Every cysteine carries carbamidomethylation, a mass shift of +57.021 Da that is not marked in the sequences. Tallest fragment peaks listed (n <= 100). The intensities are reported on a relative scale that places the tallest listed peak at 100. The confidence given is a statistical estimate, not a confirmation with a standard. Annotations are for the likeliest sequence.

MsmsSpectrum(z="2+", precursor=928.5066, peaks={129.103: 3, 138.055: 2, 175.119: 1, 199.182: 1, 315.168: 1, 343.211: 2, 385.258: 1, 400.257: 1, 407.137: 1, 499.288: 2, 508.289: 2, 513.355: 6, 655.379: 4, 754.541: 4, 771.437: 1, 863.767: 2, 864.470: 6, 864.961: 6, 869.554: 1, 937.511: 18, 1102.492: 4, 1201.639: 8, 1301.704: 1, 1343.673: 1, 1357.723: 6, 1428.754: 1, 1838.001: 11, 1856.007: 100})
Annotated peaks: 513.355 [y4], 754.541 [y6 +IK], 869.554 [y7 +D], 1201.639 [y10 +GCD], 1357.723 [y12 +GV], 1428.754 [y13 +A], 771.437 [y14^2 +L], 864.470 [y16^2 +AD], 315.168 [b3 +KAD], 499.288 [b5 +LA], 655.379 [b7 +GV], 1102.492 [b11], 1343.673 [b13 +IK], 129.103 [y1-H2O], 1856.007 [parent]
Interpretation: KADLAGVGCDDIKPLRK [99%]
Mods: only the fixed ones
Chemical formula: C79H138N24O25S
Precursor mass error: +0.0 ppm
Intensity explained: 75%
Backbone bonds with an ion: 8 of 16
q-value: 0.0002
Protein's organism: Trypanosoma brucei
Precursor neutral mass: 1854.999 Da
Stretches of unproven order: A2-D3, G6-V7, G8-D10, I12-K13, P14-K17

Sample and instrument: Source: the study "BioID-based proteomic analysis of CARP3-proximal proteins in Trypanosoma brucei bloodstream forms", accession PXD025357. This one is from Trypanosoma brucei. Conditions of this sample: material: cells; time: bloodstream form. Enzymatic digestion was performed using trypsin. The mass spectrometer was Q Exactive. Peaks come from MaxQuant's processed lists, in which most multiply charged fragments are given as 1+.